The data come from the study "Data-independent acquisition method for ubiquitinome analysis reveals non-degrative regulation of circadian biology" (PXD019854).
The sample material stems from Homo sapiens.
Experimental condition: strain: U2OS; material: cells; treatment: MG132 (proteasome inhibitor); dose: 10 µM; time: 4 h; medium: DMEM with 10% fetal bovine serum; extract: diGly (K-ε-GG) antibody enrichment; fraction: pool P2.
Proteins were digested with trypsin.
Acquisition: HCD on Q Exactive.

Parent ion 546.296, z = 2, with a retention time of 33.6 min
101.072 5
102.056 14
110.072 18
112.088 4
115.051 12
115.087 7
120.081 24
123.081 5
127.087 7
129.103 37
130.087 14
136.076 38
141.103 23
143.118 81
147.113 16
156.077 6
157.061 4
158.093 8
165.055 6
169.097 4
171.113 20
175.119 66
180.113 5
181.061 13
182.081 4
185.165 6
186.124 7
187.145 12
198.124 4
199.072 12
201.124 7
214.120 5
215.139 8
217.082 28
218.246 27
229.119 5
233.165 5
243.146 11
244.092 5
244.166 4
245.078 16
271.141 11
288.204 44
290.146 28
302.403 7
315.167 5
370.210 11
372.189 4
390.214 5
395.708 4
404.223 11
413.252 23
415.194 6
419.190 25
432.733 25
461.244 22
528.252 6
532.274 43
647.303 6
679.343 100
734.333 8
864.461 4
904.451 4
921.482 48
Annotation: y1 +R at 175.119, y2 +D at 290.146, y3 +E at 419.190, y4 +I at 532.274, y5 +F at 679.343, y6 +K[GG] at 921.482, y6^2 at 461.244, b2 +AV at 171.113, b3 +K[GG] at 413.252, y1-17 at 158.093, y6-17 at 904.451, a2 at 143.118, int ED-28 at 217.082, int ED at 245.078, int K[GG]F at 390.214, immonium E at 102.056, immonium R-17 at 112.088, immonium F at 120.081
ID: AVK[GG]FIEDR - very strong, 99%
Modified residues: a diglycine remnant of ubiquitin on K3
Formula: C48H78N14O15
Monoisotopic mass: 1090.5771 Da
Share of listed intensity explained: 53%
Bond coverage: 6 of 7
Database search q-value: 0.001
Precursor neutral mass: 1090.577 Da